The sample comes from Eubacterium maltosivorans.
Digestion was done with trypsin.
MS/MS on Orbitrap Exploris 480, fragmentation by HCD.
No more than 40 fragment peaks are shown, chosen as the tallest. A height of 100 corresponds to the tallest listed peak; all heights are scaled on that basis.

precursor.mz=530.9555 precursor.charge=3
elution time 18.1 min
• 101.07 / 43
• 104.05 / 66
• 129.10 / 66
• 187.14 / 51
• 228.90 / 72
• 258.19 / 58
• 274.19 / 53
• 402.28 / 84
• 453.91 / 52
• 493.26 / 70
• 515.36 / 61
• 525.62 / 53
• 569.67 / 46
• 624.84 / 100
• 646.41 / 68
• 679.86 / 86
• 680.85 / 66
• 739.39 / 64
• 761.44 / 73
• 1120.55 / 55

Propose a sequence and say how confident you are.
LTQKTEEDMIKVR
Posterior probability: 99%

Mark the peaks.
- 101.07: Q immonium
- 104.05: M immonium
- 187.14: a2
- 258.19: y4++
- 274.19: y2
- 402.28: y3
- 493.26: y12+++
- 515.36: y4
- 624.84: y10++
- 646.41: y5
- 679.86: y11-H2O++
- 739.39: y12++
- 761.44: y6
- 1120.55: y9